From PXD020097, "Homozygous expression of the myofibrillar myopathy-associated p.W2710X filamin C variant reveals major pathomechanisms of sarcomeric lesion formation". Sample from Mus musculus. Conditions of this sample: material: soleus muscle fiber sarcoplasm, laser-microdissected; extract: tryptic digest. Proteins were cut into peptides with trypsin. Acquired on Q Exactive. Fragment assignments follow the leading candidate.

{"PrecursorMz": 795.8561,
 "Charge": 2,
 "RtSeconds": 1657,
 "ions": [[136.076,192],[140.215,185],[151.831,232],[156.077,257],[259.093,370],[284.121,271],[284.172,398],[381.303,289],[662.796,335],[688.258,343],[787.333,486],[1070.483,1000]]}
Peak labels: 284.172 y2+, 1070.483 y8+, 259.093 b2+, 787.333 b6+, 136.076 imm. Y
Sequences that fit:
1. EEYVHEEEYVHK 0.90
Chemical formula: C71H99N17O25
Monoisotopic mass: 1589.6998 Da
Mass error: -1.4 ppm
Share of listed intensity explained: 56%
Bonds covered: 4 of 11
From protein: Titin (Ttn, A2ASS6)
Organism: Mus musculus
Precursor neutral mass: 1589.698 Da
Residues whose order the peaks leave open: Y3-V4, H5-E6, E7-V10, H11-K12